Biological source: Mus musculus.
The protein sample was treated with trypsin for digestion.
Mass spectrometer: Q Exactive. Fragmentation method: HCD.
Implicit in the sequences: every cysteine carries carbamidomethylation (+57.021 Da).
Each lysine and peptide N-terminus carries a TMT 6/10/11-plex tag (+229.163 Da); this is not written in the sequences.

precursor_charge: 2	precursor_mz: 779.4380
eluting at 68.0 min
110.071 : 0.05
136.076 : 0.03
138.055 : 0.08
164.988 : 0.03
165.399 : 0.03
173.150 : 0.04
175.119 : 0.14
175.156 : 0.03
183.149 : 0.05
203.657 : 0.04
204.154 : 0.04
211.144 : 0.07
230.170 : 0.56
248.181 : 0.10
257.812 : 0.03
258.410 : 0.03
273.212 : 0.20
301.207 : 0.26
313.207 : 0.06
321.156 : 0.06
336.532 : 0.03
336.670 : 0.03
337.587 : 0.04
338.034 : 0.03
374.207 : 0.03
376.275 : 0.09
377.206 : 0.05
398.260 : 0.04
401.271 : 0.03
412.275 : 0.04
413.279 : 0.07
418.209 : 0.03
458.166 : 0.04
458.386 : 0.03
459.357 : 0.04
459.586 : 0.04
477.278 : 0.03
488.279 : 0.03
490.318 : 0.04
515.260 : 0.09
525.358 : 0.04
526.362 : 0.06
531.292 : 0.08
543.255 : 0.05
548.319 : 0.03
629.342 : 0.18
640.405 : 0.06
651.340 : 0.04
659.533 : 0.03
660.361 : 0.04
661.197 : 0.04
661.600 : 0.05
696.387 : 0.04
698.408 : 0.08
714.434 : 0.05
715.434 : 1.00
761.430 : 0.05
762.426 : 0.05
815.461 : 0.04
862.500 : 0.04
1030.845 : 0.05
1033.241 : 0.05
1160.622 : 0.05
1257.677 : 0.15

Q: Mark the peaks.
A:
- y1 +K, 376.275
- y2 +N, 490.318
- y4 +PQ, 715.434
- y5 +F, 862.500
- y8 +PSN, 1160.622
- y9 +P, 1257.677
- y9^2+, 629.342
- b1 +A, 301.207
- b2 +P, 398.260
- b5 +PSN, 696.387
- y4-NH3, 698.408
- a1, 273.212
- internal PPSNF, 543.255
- intact tag, 230.170

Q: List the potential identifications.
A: APPSNFPQNK
Match confidence: 90%
Runners-up: none

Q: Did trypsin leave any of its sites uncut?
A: No.

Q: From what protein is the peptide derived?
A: Receptor-interacting serine/threonine-protein kinase 2 (Ripk2, P58801), residues 528 to 537.